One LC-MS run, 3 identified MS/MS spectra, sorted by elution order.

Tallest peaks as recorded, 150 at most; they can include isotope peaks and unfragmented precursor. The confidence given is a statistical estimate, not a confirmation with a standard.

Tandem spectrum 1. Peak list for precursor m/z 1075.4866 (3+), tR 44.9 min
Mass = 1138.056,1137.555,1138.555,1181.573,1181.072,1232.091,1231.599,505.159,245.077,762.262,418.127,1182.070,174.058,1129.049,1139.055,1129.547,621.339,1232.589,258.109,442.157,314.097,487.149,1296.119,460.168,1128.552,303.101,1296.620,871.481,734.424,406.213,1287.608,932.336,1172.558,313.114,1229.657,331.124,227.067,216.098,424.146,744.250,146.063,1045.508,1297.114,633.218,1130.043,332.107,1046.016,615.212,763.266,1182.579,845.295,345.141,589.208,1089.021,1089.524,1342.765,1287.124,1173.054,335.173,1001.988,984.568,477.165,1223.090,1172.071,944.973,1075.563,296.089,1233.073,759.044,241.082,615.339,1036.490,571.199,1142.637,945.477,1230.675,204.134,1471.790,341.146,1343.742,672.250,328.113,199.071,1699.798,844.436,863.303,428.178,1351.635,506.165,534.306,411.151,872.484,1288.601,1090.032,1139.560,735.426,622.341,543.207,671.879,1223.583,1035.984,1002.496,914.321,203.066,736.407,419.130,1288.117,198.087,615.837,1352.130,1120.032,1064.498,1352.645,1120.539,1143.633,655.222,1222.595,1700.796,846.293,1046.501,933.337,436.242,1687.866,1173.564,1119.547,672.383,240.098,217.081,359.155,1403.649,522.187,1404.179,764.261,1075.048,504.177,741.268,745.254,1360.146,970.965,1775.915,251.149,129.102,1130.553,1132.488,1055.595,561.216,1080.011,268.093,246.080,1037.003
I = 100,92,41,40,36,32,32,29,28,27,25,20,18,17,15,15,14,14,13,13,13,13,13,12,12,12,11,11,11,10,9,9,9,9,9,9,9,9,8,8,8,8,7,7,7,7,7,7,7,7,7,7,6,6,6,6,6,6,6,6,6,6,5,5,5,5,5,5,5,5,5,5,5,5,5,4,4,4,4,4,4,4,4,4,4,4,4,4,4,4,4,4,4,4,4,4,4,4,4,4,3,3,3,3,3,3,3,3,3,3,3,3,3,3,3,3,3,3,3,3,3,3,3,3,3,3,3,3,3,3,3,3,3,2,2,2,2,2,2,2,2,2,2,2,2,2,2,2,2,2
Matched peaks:
- y13, 1343.74
- b1, 174.06
- b2, 303.10
- b3, 418.13
- b4, 505.16
- b5, 633.22
- b6, 762.26
- b7, 863.30
- y23-H2O^2, 1172.56
- y24-H2O^2, 1223.09
- y25-H2O^2, 1287.61
- y26-H2O^2, 1351.64
- b4-H2O, 487.15
- b5-H2O, 615.21
- b6-H2O, 744.25
- b7-H2O, 845.30
- b8-H2O, 932.34
- a1, 146.06
- a4, 477.17
- int DSQ-H2O, 313.11
- int EDS-H2O, 314.10
- int DSQ, 331.12
- int EDS, 332.11
- int QET-H2O, 341.15
- int SQE, 345.14
- int QET, 359.16
- int EDSQ, 460.17
- b3 isotope, 419.13
- b4 isotope, 506.17
- b6-H2O isotope, 745.25
- b6 isotope, 763.27
- b7-H2O isotope, 846.29
- b8-H2O isotope, 933.34
- y23-H2O^2 isotope, 1173.05
- y23-H2O^2 2nd isotope, 1173.56
- y24-H2O^2 isotope, 1223.58
- y25-H2O^2 isotope, 1288.12
- y26-H2O^2 isotope, 1352.13
Possible identities: {"[Acetyl]-MEDSQETSPSSNNSSEELSSALHLSKGMSI": "highly likely, 90%"}
Explained intensity: 25%; Taxon: Homo sapiens

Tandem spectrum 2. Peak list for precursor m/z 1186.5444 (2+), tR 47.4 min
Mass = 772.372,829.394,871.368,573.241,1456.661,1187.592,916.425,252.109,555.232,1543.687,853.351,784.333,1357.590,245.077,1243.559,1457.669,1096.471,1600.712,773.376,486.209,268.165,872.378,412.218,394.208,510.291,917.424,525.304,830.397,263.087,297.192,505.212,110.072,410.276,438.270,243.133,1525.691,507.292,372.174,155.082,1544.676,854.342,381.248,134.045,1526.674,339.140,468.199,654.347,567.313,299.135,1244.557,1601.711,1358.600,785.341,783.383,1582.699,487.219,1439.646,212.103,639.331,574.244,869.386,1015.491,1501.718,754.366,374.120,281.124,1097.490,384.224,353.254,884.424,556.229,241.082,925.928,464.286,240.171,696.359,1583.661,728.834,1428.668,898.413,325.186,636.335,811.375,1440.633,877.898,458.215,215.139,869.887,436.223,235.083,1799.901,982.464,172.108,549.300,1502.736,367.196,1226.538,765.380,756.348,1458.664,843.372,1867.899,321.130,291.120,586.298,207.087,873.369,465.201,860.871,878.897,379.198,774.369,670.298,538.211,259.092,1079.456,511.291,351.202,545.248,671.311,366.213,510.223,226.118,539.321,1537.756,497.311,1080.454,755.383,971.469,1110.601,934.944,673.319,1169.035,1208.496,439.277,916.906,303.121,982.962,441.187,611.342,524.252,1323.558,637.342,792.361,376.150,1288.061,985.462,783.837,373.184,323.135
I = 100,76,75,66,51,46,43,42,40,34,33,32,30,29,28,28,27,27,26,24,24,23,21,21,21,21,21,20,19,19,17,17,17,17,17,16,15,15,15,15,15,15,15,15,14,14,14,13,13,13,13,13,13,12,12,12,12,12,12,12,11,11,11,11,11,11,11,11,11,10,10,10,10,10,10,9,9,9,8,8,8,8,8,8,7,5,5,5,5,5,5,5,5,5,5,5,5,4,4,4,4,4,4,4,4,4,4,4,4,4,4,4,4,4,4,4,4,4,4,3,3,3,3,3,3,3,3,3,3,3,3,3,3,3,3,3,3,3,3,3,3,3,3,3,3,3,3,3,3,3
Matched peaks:
- y1, 134.05
- y2, 263.09
- y4, 505.21
- y7, 772.37
- y8, 829.39
- y9, 916.43
- y10, 1015.49
- y14, 1501.72
- b2, 252.11
- b3, 339.14
- b4, 486.21
- b5, 573.24
- b6, 670.30
- b7, 784.33
- b8, 871.37
- b10, 1096.47
- b11, 1243.56
- b12, 1357.59
- b13, 1456.66
- b13^2, 728.83
- b14, 1543.69
- b15, 1600.71
- b17^2, 877.90
- y2-H2O, 245.08
- y3-H2O, 374.12
- y7-H2O, 754.37
- y8-H2O, 811.38
- y9-H2O, 898.41
- b2-NH3, 235.08
- b3-H2O, 321.13
- b4-H2O, 468.20
- b5-H2O, 555.23
- b8-H2O, 853.35
- b8-NH3, 854.34
- b10-NH3, 1079.46
- b13-NH3, 1439.65
- b14-H2O, 1525.69
- b14-NH3, 1526.67
- b15-H2O, 1582.70
- b17-NH3^2, 869.39
- b18-NH3^2, 925.93
- b19-NH3^2, 982.46
- a4, 458.22
- a5, 545.25
- a8, 843.37
- a13, 1428.67
- int GP, 155.08
- int PN, 212.10
- int LE-CO, 215.14
- int PQ, 226.12
- int EE-H2O, 241.08
- int LE, 243.13
- int EE, 259.09
- int PGL, 268.17
- int SPN-H2O, 281.12
- int SPN, 299.14
- int GPGL, 325.19
- int LEE, 372.17
- int PQF, 373.18
- int PGLL, 381.25
- int PGLLE, 510.29
- int PQFNV, 586.30
- int PGLLEE, 639.33
- int PNSPQF, 671.31
- imm H, 110.07
- int PGLLE isotope, 511.29
- b5 isotope, 574.24
- y7 isotope, 773.38
- b7 isotope, 785.34
- y8 isotope, 830.40
- b17-NH3^2 isotope, 869.89
- b8 isotope, 872.38
- y9 isotope, 917.42
- b19-NH3^2 isotope, 982.96
- b10-NH3 isotope, 1080.45
- b11 isotope, 1244.56
- b12 isotope, 1358.60
- b13 isotope, 1457.67
- b13 2nd isotope, 1458.66
- b15 isotope, 1601.71
Possible identities: {"HNSFSPNSPQFNVSGPGLLEED": "almost certain, 99%"}
Explained intensity: 74%; Taxon: Homo sapiens

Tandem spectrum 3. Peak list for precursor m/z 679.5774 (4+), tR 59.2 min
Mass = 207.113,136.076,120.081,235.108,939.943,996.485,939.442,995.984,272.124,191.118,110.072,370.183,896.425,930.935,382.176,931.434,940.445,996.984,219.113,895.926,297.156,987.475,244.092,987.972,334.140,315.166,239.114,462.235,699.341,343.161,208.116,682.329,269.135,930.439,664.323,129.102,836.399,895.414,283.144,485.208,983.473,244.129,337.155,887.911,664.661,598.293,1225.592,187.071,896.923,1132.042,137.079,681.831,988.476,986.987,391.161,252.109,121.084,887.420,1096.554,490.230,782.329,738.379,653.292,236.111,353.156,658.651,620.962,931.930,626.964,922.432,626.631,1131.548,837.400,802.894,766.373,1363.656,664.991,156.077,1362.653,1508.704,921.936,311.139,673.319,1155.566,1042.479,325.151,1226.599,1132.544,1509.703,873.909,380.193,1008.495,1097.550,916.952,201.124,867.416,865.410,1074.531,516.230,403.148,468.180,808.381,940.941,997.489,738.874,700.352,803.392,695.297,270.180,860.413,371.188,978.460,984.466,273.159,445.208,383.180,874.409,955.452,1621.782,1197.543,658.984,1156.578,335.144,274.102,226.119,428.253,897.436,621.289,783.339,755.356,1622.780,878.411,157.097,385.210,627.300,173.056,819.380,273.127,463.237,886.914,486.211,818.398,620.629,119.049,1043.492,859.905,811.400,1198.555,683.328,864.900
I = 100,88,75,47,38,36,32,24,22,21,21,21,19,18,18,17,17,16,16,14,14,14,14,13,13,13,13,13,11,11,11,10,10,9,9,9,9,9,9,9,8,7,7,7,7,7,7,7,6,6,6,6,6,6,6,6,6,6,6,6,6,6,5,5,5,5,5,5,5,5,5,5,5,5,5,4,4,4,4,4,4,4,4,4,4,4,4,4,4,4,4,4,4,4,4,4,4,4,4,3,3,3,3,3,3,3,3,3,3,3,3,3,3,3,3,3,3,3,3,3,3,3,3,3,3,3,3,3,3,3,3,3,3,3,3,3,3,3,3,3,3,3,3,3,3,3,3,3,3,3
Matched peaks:
- y11, 1363.66
- y11^2, 682.33
- y15^2, 896.43
- y17^2, 996.49
- y19^2, 1074.53
- b2, 235.11
- b3, 382.18
- b18^2, 1008.50
- y2-H2O, 252.11
- y3-H2O, 353.16
- y4-H2O, 468.18
- y7-H2O, 819.38
- y11-H2O^2, 673.32
- y15-H2O^2, 887.42
- y15-NH3^2, 887.91
- y17-H2O^2, 987.48
- a2, 207.11
- int GV-CO, 129.10
- int GV, 157.10
- int DG, 173.06
- int AD, 187.07
- int FA-CO, 191.12
- int LS, 201.12
- int FA, 219.11
- int HT, 239.11
- int DGV, 272.12
- int YF, 311.14
- int FAD, 334.14
- int ADGV, 343.16
- int ELH, 380.19
- int DGVL, 385.21
- int SGEE, 403.15
- imm H, 110.07
- imm F, 120.08
- imm Y, 136.08
- imm F isotope, 121.08
- imm Y isotope, 137.08
- a2 isotope, 208.12
- b2 isotope, 236.11
- int DGV isotope, 273.13
- int FAD isotope, 335.14
- b3 isotope, 383.18
- y15^2 isotope, 896.92
- y17-H2O^2 isotope, 987.97
- y17-H2O^2 2nd isotope, 988.48
- y17^2 isotope, 996.98
- y17^2 2nd isotope, 997.49
Possible identities: {"AYFADGVLSGEELHELFHTIDTHN": "highly likely, 90%"}
Explained intensity: 52%; Taxon: Homo sapiens

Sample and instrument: Sample source (organism): Homo sapiens. Peptides were fragmented with HCD.